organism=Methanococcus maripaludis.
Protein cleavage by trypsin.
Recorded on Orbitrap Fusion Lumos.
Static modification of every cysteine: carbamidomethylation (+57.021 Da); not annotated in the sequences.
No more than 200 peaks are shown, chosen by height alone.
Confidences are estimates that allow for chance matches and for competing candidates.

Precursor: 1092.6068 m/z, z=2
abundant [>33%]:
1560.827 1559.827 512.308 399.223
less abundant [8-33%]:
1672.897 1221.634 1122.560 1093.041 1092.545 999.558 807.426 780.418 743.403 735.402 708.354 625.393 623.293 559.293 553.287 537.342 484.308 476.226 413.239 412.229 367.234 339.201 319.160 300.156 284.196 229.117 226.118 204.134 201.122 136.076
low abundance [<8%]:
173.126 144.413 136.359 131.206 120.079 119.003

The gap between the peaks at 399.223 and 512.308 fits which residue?
The spacing of 113.085 matches leucine or isoleucine (L/I), whose residue mass is 113.084.

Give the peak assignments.
1559.83 y14, 1560.83 y14+i, 512.31 b5, 399.22 b4, 413.24 int(ELGI), 226.12 int(PQ), 484.31 a5, 708.35 y6, 339.20 int(IPQ), 1221.63 y11, 284.20 int(LGI), 807.43 y7, 1672.90 y15, 229.12 b2, 780.42 y14^2, 1122.56 y10, 625.39 b6, 204.13 y2, 201.12 a2, 319.16 y3, 300.16 int(ELG), 120.08 imm F

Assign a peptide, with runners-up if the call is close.
VELGIIPQIVDTVVFIEN[Deamidated]GK [98%]